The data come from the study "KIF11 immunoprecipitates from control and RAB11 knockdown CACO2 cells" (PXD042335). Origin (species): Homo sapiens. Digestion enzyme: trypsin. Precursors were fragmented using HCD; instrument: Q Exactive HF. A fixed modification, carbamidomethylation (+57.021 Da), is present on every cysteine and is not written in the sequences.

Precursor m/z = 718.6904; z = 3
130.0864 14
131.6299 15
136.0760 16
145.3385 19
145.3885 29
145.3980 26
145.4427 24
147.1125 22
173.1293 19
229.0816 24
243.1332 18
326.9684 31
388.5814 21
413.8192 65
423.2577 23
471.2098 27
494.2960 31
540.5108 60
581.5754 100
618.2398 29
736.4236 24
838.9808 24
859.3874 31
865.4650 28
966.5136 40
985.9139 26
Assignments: 147.1125: y1 +K; 423.2577: y3 +YL; 494.2960: y4 +A; 736.4236: y6 +EL; 865.4650: y7 +E; 966.5136: y8 +T; 229.0816: b2 +(+42.01)-AD; 471.2098: b4 +LE; 618.2398: b5 +M(+15.99); 859.3874: b7 +QI; 130.0864: y1-NH3; 136.0760: Imm-Y
Suggested sequence: (+42.01)-ADLEM(+15.99)QIESLTEELAYLK
Est. probability: 85%
Next best: n/a
Modifications: acetylation on the N-terminus and oxidation on M5
Chemical formula: C94H152N20O35S
Monoisotopic mass: 2153.0450 Da
Share of listed intensity explained: 39%
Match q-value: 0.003
Source protein: Keratin, type I cytoskeletal 10 (KRT10, P13645)
Organism: Homo sapiens
Measured neutral mass: 2153.049 Da
Residues whose order the peaks leave open: A1-D2, L3-E4, Q6-I7, E8-L10, E13-L14, Y16-L17